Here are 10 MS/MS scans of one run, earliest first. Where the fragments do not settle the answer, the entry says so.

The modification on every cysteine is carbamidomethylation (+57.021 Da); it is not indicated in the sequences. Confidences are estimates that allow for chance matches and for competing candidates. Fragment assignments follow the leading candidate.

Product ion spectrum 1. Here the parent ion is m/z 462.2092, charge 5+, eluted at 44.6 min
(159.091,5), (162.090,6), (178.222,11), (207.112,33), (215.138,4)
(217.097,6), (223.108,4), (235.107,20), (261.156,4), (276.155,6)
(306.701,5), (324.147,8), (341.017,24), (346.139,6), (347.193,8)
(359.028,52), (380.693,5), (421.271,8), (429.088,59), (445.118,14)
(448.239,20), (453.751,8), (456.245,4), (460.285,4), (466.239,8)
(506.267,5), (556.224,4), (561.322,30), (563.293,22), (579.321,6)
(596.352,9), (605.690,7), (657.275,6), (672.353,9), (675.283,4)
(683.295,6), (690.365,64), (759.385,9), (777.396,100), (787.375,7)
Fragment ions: 159.091 [W immonium]; 215.138 [b2]; 261.156 [y2]; 657.275 [b11-H2O++]
Best match: LTWHSYPSEDDDK(gg)KDDKN, unlikely; else LTWHSYPSEDDDKK(gg)DDKN, unlikely; else LTWHSYPSEDDDKKDDK(gg)N, unlikely
Too few site-determining ions to place the modification firmly.
Probable co-eluting peptide: FSELTAEK [z=2] - 235.107 [b2]; 276.155 [y2]; 347.193 [y3]; 448.239 [y4]; 561.322 [y5]; 690.365 [y6]; 777.396 [y7]

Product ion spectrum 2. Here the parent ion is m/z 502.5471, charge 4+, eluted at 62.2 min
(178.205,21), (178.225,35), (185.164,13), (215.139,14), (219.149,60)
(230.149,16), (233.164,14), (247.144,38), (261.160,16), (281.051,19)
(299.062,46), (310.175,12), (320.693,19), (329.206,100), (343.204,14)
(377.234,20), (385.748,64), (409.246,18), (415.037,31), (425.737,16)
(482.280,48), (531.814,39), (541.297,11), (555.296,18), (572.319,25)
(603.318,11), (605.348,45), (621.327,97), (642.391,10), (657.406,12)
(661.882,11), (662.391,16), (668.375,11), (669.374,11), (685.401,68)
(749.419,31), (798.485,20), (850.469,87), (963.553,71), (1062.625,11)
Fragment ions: 215.139 [int. IT]; 219.149 [int. FV-CO]; 230.149 [int. TK]; 233.164 [int. LF-CO]; 247.144 [int. FV]; 261.160 [int. LF]; 310.175 [y2]; 343.204 [b5++]; 409.246 [y3]; 425.737 [y7++]; 482.280 [y8++]; 531.814 [y9++]; 572.319 [b4]; 603.318 [y5-H2O]; 605.348 [y10++]; 621.327 [y5]; 657.406 [a5]; 668.375 [b5-NH3]; 685.401 [b5]; 749.419 [y6]; 798.485 [b6]; 850.469 [y7]; 963.553 [y8]; 1062.625 [y9]
Best match: K(gg)SKNILFVITKPDVYK, possible; else KSK(gg)NILFVITKPDVYK, unlikely
Too few site-determining ions to place the modification firmly.

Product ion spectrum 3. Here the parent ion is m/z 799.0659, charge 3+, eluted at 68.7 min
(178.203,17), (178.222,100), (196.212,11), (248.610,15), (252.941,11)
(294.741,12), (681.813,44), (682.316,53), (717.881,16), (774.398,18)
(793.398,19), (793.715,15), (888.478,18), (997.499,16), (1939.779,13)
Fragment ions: 717.881 [y12++]; 774.398 [y13++]; 793.398 [precursor-NH3+++]; 888.478 [y15++]; 997.499 [y17++]
Best match: QSGEAFVELGSEDDVKMALK(gg)K, unlikely; else QSGEAFVELGSEDDVK(gg)MALKK, unlikely; else QSGEAFVELGSEDDVKMALKK(gg), unlikely
Too few site-determining ions to place the modification firmly.

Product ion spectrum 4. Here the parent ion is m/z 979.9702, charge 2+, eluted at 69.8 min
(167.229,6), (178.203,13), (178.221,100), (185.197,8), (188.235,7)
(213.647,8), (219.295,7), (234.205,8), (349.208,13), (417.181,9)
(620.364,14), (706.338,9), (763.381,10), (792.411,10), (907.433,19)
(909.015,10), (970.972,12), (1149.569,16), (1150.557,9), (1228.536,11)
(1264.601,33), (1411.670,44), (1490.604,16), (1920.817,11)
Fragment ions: 349.208 [y3]; 417.181 [b4-H2O]; 620.364 [y6]; 706.338 [y12++]; 792.411 [y8]; 907.433 [y9]; 970.972 [precursor-H2O++]; 1149.569 [y10]; 1264.601 [y11]; 1411.670 [y12]
Best match: EAFSLFDK(gg)DGDGTITTK, probable

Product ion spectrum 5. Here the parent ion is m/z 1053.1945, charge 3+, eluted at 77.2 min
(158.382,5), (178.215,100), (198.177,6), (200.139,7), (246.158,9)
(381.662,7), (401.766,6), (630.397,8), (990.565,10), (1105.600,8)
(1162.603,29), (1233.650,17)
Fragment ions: 200.139 [a2]; 246.158 [y2]; 630.397 [y6]; 990.565 [y10]; 1105.600 [y11]; 1233.650 [y13]
Best match: NIGAK(gg)LVQDVANNTNEEAGDGTTTATVLAR, possible

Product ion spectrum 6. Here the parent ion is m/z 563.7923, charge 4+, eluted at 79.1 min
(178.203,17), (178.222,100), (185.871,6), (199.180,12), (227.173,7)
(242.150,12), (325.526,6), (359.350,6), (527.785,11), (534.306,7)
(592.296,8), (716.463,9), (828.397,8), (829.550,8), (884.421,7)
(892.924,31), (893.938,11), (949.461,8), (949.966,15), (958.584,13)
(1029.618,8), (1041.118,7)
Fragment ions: 242.150 [b2]; 527.785 [y7++]; 592.296 [y8++]; 828.397 [y11++]; 884.421 [y12-NH3++]; 892.924 [y12++]; 949.461 [y13++]; 949.966 [y13++ 13C]
Best match: LQLLEDDK(gg)ENRYWIFR, probable

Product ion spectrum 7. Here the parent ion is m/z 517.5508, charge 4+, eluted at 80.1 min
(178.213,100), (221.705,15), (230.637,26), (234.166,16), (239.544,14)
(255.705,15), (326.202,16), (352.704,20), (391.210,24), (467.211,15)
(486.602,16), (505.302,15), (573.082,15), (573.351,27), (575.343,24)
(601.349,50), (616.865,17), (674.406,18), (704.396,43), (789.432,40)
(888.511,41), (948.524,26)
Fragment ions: 575.343 [y5]; 674.406 [y6]; 789.432 [y7]; 888.511 [y8]
Best match: VGSAKPGLQK(gg)VVDVLDSIK, unlikely; else VGSAK(gg)PGLQKVVDVLDSIK, unlikely
Too few site-determining ions to place the modification firmly.

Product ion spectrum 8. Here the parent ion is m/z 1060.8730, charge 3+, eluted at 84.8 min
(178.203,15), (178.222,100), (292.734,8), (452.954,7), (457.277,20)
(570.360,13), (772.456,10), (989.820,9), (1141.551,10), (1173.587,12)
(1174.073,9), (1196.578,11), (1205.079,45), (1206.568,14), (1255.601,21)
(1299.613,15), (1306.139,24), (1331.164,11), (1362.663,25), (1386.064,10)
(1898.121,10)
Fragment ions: 457.277 [b3]; 570.360 [b4]; 772.456 [b6]; 1196.578 [y22-NH3++]; 1205.079 [y22++]; 1255.601 [y23++]; 1299.613 [y12]; 1306.139 [y24++]; 1362.663 [y25++]
Best match: TLK(gg)LTTPTYGDLNHLVSATM(ox)SGVTTCLR, possible

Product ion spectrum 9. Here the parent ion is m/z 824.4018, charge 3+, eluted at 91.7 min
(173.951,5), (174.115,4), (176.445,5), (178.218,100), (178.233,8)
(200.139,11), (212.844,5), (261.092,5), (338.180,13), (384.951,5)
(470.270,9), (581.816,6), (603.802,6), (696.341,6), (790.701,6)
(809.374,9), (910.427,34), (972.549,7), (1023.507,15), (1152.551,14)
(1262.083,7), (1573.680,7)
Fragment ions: 200.139 [a2]; 338.180 [y2]; 470.270 [b3]; 809.374 [y6]; 910.427 [y7]; 1023.507 [y8]; 1152.551 [y9]; 1573.680 [y12]
Best match: NLK(gg)SLDLFNCEITNLEDYR, probable

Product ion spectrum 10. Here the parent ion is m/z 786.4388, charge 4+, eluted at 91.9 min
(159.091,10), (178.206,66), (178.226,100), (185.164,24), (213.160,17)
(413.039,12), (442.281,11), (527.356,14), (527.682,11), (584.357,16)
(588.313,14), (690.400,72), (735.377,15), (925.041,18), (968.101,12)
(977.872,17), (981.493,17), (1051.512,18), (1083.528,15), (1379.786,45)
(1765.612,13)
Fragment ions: 159.091 [W immonium]; 185.164 [a2]; 213.160 [b2]; 527.356 [y5]; 584.357 [y11++]; 690.400 [y13++]; 925.041 [y17++]; 1379.786 [y13]
Best match: VLGSGAFGTVYK(gg)GIWIPDGENVKIPVAIK, possible

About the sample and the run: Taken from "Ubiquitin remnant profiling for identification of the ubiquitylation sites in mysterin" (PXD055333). The sample was obtained from Homo sapiens. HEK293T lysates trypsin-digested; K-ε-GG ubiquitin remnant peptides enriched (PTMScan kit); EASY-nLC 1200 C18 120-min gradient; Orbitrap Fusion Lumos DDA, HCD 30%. The digesting enzyme was trypsin. The measurements used Orbitrap Fusion Lumos as the mass spectrometer and HCD for fragmentation.